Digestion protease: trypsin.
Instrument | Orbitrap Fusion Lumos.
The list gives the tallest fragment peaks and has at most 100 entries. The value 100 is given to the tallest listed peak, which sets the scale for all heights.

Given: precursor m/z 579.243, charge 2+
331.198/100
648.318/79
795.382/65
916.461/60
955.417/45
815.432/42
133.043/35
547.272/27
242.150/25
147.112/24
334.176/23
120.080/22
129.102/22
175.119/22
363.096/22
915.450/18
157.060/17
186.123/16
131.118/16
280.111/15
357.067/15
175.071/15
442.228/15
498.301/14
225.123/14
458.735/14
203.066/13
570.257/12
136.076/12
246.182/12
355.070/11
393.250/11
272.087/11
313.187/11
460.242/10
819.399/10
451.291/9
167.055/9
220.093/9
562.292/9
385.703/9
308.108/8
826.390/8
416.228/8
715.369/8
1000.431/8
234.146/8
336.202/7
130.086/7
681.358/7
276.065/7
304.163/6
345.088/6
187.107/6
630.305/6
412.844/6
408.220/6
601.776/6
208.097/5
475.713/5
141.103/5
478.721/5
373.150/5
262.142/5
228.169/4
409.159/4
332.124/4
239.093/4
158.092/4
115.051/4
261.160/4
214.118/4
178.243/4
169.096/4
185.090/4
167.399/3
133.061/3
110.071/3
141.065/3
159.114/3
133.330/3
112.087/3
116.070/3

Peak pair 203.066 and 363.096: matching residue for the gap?
They sit 160.030 apart, and that matches cysteine (C) with carbamidomethylation (residue mass 160.031).

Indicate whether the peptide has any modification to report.
Yes, it has carbamidomethylation on C3.

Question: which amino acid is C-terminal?
Lysine, written K.

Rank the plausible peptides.
SDC[+57.0215]FTSEPSK
Confidence: secure, 99%

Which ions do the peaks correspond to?
- y(3), 331.20
- y(6), 648.32
- y(7), 795.38
- y(8), 955.42
- C(cam) immonium, 133.04
- y(5), 547.27
- y(1), 147.11
- F immonium, 120.08
- y(1)-H2O, 129.10
- b(3), 363.10
- internal C[+57.0215]F-CO, 280.11
- a(2), 175.07
- y(4)-H2O, 442.23
- b(2), 203.07
- y(3)-H2O, 313.19
- y(4), 460.24
- internal C[+57.0215]F, 308.11
- y(2), 234.15
- y(1)-NH3, 130.09
- internal DC[+57.0215], 276.07
- b(3)-H2O, 345.09
- y(6)-H2O, 630.31
- internal PS, 185.09

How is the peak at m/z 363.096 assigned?
The m/z 363.096 peak is b(3), meaning the first 3 residues (SDC), charge 1+.

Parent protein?
Uncharacterized protein (g.18283, A0A1B6H510, Cuerna arida), residues 39 to 48; number of other genes with the same peptide: 1.

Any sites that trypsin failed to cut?
The peptide contains none.